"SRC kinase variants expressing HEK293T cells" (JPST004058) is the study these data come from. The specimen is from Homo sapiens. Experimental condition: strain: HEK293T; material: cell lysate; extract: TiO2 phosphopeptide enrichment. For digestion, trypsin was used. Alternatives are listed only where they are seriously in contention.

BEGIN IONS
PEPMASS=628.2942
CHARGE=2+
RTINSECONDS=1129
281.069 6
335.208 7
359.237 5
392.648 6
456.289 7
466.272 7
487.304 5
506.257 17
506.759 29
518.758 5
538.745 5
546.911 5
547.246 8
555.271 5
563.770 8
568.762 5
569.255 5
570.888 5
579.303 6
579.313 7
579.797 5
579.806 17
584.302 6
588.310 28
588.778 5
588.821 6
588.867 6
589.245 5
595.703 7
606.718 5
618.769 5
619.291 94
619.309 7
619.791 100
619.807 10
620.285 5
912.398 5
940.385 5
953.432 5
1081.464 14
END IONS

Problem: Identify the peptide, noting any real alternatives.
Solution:
1) EDVY(ph)RGPAIR (0.99)

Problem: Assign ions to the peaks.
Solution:
359.237	y3
456.289	y4
335.208	y6(2+)
506.257	y8(2+)
563.770	y9(2+)
1081.464	b9
579.303	precursor-H3PO4(2+)
619.291	precursor-H2O(2+)
619.791	precursor-H2O(2+)+i

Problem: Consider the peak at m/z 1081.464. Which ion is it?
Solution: m/z 1081.464 = b9; the first 9 residues (EDVYRGPAI), charge 1+.

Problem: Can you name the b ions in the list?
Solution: b9.